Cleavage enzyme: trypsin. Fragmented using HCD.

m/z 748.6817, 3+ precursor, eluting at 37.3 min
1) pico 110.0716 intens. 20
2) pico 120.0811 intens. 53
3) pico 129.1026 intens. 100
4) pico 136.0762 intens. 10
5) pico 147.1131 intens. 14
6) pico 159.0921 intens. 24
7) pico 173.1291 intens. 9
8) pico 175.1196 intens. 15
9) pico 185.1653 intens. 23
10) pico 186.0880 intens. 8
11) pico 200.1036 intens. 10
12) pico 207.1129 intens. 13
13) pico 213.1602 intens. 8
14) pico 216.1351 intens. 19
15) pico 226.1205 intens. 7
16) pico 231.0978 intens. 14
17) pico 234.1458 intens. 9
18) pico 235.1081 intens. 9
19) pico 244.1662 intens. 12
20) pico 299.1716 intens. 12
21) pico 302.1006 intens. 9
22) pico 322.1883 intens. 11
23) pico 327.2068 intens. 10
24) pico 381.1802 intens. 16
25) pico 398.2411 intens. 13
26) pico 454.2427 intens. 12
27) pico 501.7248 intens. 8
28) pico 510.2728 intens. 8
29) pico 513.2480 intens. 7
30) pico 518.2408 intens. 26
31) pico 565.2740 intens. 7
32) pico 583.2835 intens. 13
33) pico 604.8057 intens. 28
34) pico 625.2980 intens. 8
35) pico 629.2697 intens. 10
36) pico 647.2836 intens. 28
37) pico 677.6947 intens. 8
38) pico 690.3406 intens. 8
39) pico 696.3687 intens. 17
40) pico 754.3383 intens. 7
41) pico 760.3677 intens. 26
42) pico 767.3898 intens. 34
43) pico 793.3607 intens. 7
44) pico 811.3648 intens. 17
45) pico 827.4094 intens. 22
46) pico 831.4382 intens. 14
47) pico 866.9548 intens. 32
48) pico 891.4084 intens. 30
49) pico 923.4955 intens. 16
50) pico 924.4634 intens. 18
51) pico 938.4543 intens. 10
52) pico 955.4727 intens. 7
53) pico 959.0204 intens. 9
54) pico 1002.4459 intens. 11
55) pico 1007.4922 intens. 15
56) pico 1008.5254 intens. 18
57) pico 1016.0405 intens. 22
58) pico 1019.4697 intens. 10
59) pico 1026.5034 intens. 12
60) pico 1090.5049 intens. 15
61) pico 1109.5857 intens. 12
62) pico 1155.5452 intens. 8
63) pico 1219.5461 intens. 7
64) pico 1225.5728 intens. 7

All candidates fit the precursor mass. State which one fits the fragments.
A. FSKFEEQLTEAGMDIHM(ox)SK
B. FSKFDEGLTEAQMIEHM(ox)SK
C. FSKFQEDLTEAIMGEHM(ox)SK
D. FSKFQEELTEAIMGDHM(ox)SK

B, which is FSKFDEGLTEAQMIEHM(ox)SK.

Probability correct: 99%
Peak assignments: 110.0716 (H immonium); 120.0811 (F immonium); 129.1026 (y1-H2O); 147.1131 (y1); 200.1036 (internal AQ); 207.1129 (a2); 216.1351 (y2-H2O); 231.0978 (internal TE); 234.1458 (y2); 235.1081 (b2); 302.1006 (internal DEG); 381.1802 (y3); 454.2427 (y4-CH4SO); 501.7248 (y8-NH3++); 510.2728 (b4); 513.2480 (b9++); 518.2408 (y4); 583.2835 (y5-CH4SO); 625.2980 (b5); 629.2697 (y5-H2O); 647.2836 (y5); 696.3687 (y6-CH4SO); 754.3383 (b6); 760.3677 (y6); 793.3607 (b7-H2O); 811.3648 (b7); 827.4094 (y7-CH4SO); 891.4084 (y7); 955.4727 (y8-CH4SO); 1002.4459 (y8-NH3); 1007.4922 (b9-H2O); 1019.4697 (y8); 1026.5034 (y9-CH4SO); 1090.5049 (y9); 1155.5452 (y10-CH4SO); 1219.5461 (y10); 1225.5728 (b11)